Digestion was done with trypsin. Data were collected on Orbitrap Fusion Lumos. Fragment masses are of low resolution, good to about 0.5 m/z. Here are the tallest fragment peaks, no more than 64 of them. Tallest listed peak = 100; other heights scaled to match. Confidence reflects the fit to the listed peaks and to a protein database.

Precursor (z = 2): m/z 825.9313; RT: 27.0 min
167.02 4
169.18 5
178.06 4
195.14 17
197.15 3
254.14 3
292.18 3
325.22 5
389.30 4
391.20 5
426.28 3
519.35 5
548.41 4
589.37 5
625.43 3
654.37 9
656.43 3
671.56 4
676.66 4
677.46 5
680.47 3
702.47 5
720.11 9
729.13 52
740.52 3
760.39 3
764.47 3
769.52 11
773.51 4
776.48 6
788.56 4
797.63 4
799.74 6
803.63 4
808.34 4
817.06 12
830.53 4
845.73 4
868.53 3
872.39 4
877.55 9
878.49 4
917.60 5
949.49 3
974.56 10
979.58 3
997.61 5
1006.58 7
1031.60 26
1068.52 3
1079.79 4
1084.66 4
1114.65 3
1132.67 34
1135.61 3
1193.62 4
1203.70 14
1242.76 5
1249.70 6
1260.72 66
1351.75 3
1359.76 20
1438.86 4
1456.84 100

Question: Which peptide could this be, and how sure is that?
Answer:
#1 GHPVGATGGSQIAELTR [0.99]

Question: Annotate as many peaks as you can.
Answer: {"b2": 195.14, "b3": 292.18, "y3": 389.30, "b4": 391.20, "b6": 519.35, "y5": 589.37, "b8": 677.46, "y14(2+)": 680.47, "y6": 702.47, "y15-18(2+)": 720.11, "y15(2+)": 729.13, "y16(2+)": 797.63, "parent-18(2+)": 817.06, "y7": 830.53, "y8": 917.60, "b11": 949.49, "y9": 974.56, "y10": 1031.60, "y11-18": 1114.65, "y11": 1132.67, "y12": 1203.70, "y13-18": 1242.76, "y13": 1260.72, "y14": 1359.76, "y15-18": 1438.86, "y15": 1456.84}